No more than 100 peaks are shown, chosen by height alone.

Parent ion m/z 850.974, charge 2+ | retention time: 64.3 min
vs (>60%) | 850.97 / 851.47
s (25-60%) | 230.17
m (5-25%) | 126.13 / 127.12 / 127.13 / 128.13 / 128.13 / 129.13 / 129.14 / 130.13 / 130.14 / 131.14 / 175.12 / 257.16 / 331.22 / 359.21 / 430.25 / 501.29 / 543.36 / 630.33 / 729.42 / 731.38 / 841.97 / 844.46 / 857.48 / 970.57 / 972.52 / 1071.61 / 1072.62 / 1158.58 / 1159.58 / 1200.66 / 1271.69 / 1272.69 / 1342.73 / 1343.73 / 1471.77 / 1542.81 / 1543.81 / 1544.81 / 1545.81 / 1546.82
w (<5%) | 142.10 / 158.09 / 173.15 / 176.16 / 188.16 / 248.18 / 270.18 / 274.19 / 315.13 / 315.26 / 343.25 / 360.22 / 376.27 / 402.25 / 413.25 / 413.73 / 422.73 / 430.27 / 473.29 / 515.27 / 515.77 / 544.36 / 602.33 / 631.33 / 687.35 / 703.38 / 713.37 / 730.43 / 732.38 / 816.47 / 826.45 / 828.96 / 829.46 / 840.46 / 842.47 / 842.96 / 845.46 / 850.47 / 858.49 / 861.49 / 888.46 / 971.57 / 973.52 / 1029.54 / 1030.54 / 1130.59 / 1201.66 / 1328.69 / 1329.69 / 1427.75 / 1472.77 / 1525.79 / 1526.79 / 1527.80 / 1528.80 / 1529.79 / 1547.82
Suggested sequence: [+229.1629]-EAAETLQGEIGVVR
How sure: 0.99
Other candidates: n/a
PTMs: a TMT 6/10/11-plex tag on the N-terminus | Molecular formula: C70[13C]4H126N19[15N]O25 | Calculated monoisotopic mass: 1699.9308 Da | Matched intensity: 83% | Backbone bonds with an ion: 13 of 13 | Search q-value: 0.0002 | Protein's organism: Drosophila melanogaster | Neutral mass: 1699.933 Da
Fragment assignments:
mz,ion
175.12,y1
274.19,y2
430.27,y4
543.36,y5
729.42,y7
857.48,y8
970.57,y9
1071.61,y10
1200.66,y11
1271.69,y12
1342.73,y13
359.21,b1
430.25,b2
501.29,b3
630.33,b4
731.38,b5
844.46,b6
972.52,b7
1029.54,b8
1158.58,b9
1328.69,b11
1427.75,b12
158.09,y1-NH3
257.16,y2-NH3
413.25,y4-NH3
840.46,y8-NH3
713.37,b5-H2O
826.45,b6-H2O
331.22,a1
402.25,a2
473.29,a3
602.33,a4
703.38,a5
816.47,a6
1130.59,a9
841.97,parent-H2O++
850.97,parent++
270.18,internal IGV
315.13,internal QGE
230.17,tag ion
126.13,reporter
127.12,reporter
127.13,reporter
128.13,reporter
128.13,reporter
129.13,reporter
129.14,reporter
130.13,reporter
130.14,reporter
131.14,reporter
360.22,b1 M+1
544.36,y5 M+1
631.33,b4 M+1
730.43,y7 M+1
732.38,b5 M+1
842.47,parent-H2O++ M+1
845.46,b6 M+1
851.47,parent++ M+1
858.49,y8 M+1
971.57,y9 M+1
973.52,b7 M+1
1030.54,b8 M+1
1072.62,y10 M+1
1159.58,b9 M+1
1201.66,y11 M+1
1272.69,y12 M+1
1329.69,b11 M+1
1343.73,y13 M+1

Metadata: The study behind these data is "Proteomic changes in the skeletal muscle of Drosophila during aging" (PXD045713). The origin of the sample is Drosophila melanogaster. Recorded for this sample: run type: fraction series; strain: w1118; material: thorax (skeletal muscle), male; mixed conditions: age 1 week and 8 weeks; fraction: 2. Digestion: trypsin. Instrument: Orbitrap Fusion; fragmentation: HCD.